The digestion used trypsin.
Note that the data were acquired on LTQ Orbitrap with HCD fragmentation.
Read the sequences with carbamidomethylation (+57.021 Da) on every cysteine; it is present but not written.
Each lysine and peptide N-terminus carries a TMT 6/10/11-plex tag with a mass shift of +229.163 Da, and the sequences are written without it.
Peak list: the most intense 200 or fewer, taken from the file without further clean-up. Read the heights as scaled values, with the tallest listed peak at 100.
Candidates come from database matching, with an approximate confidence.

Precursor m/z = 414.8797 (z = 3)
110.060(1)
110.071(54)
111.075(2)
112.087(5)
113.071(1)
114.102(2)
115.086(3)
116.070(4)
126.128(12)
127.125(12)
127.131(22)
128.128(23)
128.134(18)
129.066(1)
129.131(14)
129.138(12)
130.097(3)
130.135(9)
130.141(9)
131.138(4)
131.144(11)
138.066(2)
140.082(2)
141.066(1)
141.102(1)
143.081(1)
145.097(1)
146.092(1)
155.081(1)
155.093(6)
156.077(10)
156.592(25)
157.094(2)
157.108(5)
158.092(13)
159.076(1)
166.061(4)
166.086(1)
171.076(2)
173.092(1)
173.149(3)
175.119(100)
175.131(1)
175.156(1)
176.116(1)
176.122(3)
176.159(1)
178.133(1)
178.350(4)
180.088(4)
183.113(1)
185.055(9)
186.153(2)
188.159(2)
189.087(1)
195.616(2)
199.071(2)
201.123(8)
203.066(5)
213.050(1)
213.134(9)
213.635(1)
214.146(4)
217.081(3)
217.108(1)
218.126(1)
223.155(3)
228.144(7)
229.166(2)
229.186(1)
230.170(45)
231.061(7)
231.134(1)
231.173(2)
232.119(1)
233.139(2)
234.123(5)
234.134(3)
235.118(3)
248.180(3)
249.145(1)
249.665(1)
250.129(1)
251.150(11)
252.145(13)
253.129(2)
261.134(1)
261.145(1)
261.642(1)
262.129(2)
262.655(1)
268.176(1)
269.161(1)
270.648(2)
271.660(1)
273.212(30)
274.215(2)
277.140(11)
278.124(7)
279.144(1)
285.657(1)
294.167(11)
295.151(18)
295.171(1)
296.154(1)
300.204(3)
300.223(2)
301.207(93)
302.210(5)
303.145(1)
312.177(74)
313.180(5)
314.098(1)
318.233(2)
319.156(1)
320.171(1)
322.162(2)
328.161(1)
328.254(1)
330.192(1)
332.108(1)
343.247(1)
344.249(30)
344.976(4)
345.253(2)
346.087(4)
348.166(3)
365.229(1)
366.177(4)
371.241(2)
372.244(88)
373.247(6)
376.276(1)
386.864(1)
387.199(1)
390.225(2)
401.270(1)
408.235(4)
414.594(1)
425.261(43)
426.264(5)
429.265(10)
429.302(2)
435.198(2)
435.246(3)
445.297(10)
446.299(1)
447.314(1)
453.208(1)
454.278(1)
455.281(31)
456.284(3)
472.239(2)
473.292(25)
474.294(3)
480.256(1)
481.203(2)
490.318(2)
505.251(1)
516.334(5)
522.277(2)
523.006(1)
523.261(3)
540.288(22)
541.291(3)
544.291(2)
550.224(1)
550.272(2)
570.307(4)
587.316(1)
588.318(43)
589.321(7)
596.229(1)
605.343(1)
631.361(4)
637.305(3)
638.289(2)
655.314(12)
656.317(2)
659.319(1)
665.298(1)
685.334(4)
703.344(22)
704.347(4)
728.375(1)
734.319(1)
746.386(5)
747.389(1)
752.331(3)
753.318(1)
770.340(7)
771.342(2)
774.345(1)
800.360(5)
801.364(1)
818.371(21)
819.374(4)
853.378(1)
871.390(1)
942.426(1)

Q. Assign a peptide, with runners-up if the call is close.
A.
- AATDDDLHR (99%)

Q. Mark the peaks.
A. 110.071 (immonium H), 111.075 (immonium H isotope), 112.087 (immonium R-NH3), 126.128 (reporter ion), 127.125 (reporter ion), 127.131 (reporter ion), 128.128 (reporter ion), 128.134 (reporter ion), 129.131 (reporter ion), 129.138 (reporter ion), 130.135 (reporter ion), 130.141 (reporter ion), 131.138 (reporter ion), 131.144 (reporter ion), 145.097 (internal AT-CO), 155.081 (internal AT-H2O), 156.592 (y2++), 157.094 (y2++ isotope), 157.108 (y1-H2O+), 158.092 (y1-NH3+), 173.092 (internal AT), 175.119 (y1+), 189.087 (internal TD-CO), 199.071 (internal TD-H2O), 203.066 (internal DD-CO), 213.134 (y3++), 213.635 (y3++ isotope), 217.081 (internal TD), 223.155 (internal LH-CO), 230.170 (tag ion), 231.061 (internal DD), 231.173 (tag ion isotope), 251.150 (internal LH), 261.642 (y4-H2O++), 270.648 (y4++), 273.212 (a1+), 274.215 (a1+ isotope), 294.167 (y2-H2O+), 295.151 (y2-NH3+), 295.171 (y2-H2O+ isotope), 296.154 (y2-NH3+ isotope), 301.207 (b1+), 302.210 (b1+ isotope), 312.177 (y2+), 313.180 (y2+ isotope), 314.098 (internal TDD-H2O), 319.156 (y5-H2O++), 328.161 (y5++), 332.108 (internal TDD), 344.249 (a2+), 345.253 (a2+ isotope), 346.087 (internal DDD), 366.177 (internal DLH), 372.244 (b2+), 373.247 (b2+ isotope), 408.235 (y3-NH3+), 425.261 (y3+), 426.264 (y3+ isotope), 445.297 (a3+), 446.299 (a3+ isotope), 455.281 (b3-H2O+), 456.284 (b3-H2O+ isotope), 473.292 (b3+), 474.294 (b3+ isotope), 481.203 (internal DDLH), 522.277 (y4-H2O+), 523.261 (y4-NH3+), 540.288 (y4+), 541.291 (y4+ isotope), 570.307 (b4-H2O+), 588.318 (b4+), 589.321 (b4+ isotope), 637.305 (y5-H2O+), 638.289 (y5-NH3+), 655.314 (y5+), 656.317 (y5+ isotope), 685.334 (b5-H2O+), 703.344 (b5+), 704.347 (b5+ isotope), 752.331 (y6-H2O+), 753.318 (y6-NH3+), 770.340 (y6+), 771.342 (y6+ isotope), 800.360 (b6-H2O+), 801.364 (b6-H2O+ isotope), 818.371 (b6+), 819.374 (b6+ isotope), 853.378 (y7-H2O+), 871.390 (y7+), 942.426 (y8+)

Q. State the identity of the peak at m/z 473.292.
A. The m/z 473.292 peak is b3+, meaning the first 3 residues (AAT), charge 1+.